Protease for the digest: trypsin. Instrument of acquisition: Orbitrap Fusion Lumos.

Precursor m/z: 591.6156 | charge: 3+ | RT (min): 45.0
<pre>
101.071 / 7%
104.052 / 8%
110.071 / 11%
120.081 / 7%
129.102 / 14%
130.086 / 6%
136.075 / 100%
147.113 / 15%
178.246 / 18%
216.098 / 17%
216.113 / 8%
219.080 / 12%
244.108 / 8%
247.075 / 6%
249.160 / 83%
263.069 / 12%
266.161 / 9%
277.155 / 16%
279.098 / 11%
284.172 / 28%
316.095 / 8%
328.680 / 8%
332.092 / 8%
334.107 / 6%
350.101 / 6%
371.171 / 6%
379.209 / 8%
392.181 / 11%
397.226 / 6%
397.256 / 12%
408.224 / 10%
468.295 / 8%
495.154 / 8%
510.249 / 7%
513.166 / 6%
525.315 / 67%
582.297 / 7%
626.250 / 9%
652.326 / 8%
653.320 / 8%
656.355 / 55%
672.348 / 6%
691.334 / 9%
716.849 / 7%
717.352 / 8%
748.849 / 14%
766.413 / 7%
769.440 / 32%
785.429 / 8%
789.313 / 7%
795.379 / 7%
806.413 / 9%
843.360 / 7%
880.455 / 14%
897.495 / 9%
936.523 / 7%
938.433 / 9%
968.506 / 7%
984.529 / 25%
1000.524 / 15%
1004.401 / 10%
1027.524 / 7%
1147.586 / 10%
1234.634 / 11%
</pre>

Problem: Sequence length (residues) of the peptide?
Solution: 15 residues in total.

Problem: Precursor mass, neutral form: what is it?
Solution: Mass (neutral) 1771.825 Da, computed as (m/z − 1.00728) × 3.

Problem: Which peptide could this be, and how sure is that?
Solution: LYDM[+15.9949]SYSQLMGALHK
Probability: 0.99
Alternatives: none

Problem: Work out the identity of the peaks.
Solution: 147.113 [y1], 284.172 [y2], 397.256 [y3], 468.295 [y4], 525.315 [y5], 656.355 [y6], 328.680 [y6(2+)], 769.440 [y7], 897.495 [y8], 984.529 [y9], 1147.586 [y10], 1234.634 [y11], 691.334 [y12(2+)], 748.849 [y13(2+)], 277.155 [b2], 392.181 [b3], 626.250 [b5], 789.313 [b6], 1004.401 [b8], 129.102 [y1-18], 130.086 [y1-17], 266.161 [y2-18], 716.849 [y13-64(2+)], 249.160 [a2], 216.098 [internal SQ], 263.069 [internal DM[+15.9949]], 279.098 [internal YD], 332.092 [internal DM[+15.9949]S-18], 350.101 [internal DM[+15.9949]S], 379.209 [internal GALH], 513.166 [internal YDM[+15.9949]S], 101.071 [imm Q], 104.052 [imm M], 110.071 [imm H], 136.075 [imm Y], 717.352 [y13-64(2+) M+1]

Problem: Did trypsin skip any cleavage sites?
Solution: Missed sites: 0.

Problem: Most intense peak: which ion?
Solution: You are looking at imm Y at m/z 136.075, which corresponds to the immonium ion of tyrosine.

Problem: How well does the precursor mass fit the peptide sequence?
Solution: Theoretical m/z = 591.6164, thus error = -1.3 ppm.